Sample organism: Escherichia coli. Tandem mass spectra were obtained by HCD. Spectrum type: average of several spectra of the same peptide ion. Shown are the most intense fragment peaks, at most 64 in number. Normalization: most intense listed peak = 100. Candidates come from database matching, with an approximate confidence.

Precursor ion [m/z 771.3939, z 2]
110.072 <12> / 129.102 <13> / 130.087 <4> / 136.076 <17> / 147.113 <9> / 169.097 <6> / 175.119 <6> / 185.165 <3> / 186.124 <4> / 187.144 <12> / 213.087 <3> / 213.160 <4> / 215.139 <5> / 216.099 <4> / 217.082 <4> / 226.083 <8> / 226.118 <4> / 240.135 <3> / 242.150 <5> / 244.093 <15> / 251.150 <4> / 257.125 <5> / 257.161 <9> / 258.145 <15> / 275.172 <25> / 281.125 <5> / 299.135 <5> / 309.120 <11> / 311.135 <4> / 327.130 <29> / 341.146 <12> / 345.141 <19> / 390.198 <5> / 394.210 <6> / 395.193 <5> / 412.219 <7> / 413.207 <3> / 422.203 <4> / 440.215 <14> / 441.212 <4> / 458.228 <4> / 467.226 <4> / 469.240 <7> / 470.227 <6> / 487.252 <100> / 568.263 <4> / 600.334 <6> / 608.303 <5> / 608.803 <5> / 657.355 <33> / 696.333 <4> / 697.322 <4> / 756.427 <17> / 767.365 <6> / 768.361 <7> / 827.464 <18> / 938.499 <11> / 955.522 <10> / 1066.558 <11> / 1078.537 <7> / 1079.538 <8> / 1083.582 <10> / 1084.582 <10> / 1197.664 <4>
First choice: ENTLQ(deam)QAVGLPDQK (95%)
Elemental formula: C65H108N18O25; Monoisotopic mass: 1540.7733 Da; Protein: Thiol:disulfide interchange protein DsbG (dsbG, P77202); Organism: Escherichia coli
Fragment matches:
| m/z | ion |
|---|---|
| 129.102 | y1-H2O |
| 130.087 | y1-NH3 |
| 147.113 | y1 |
| 187.144 | int TL-CO |
| 213.087 | int PD |
| 215.139 | int TL |
| 216.099 | a2 |
| 226.083 | b2-H2O |
| 244.093 | b2 |
| 257.161 | y2-H2O |
| 258.145 | y2-NH3 |
| 275.172 | y2 |
| 327.130 | b3-H2O |
| 341.146 | int PDQ |
| 345.141 | b3 |
| 390.198 | y3 |
| 440.215 | b4-H2O |
| 441.212 | b4-H2O iso1 |
| 458.228 | b4 |
| 469.240 | y4-H2O |
| 470.227 | y4-NH3 |
| 487.252 | y4 |
| 600.334 | y5 |
| 657.355 | y6 |
| 697.322 | b6-H2O |
| 756.427 | y7 |
| 768.361 | b7-H2O |
| 827.464 | y8 |
| 938.499 | y9-NH3 |
| 955.522 | y9 |
| 1066.558 | y10-H2O |